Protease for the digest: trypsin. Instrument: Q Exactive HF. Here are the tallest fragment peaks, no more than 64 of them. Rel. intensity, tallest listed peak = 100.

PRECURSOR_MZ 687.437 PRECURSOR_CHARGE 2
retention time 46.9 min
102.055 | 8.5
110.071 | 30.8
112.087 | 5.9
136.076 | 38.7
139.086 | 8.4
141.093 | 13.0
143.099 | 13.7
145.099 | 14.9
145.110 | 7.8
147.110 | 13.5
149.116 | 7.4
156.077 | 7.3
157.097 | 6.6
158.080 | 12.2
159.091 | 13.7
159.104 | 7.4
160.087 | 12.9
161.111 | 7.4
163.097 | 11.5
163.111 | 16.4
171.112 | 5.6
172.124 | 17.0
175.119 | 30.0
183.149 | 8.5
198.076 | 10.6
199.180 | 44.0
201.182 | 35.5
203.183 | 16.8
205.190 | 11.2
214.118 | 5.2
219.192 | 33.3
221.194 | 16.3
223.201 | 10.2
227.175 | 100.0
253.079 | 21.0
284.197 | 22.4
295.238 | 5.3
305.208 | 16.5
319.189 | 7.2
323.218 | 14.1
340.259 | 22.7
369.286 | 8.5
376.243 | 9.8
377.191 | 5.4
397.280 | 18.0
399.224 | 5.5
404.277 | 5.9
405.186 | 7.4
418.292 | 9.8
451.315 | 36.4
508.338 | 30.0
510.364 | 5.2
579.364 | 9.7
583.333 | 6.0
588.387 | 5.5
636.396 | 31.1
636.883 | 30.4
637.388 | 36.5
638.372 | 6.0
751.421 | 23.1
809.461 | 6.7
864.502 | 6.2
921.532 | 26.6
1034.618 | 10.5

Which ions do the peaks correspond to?
199.180 a2
227.175 b2
284.197 ILG internal
340.259 b3
397.280 LILG internal
399.224 LGLD internal
451.315 y1
508.338 y2
510.364 b5
636.396 y4
751.421 y5
864.502 y6
921.532 y7
1034.618 y8

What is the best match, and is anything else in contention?
#1 ILILGLDGAGK(+304.21), probability 0.99

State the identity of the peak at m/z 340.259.
It is b3 at m/z 340.259: the first 3 residues (ILI), charge 1+.

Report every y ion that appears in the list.
y1, y2, y4, y5, y6, y7 and y8.

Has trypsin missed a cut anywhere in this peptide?
None were missed.

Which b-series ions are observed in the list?
b2, b3 and b5.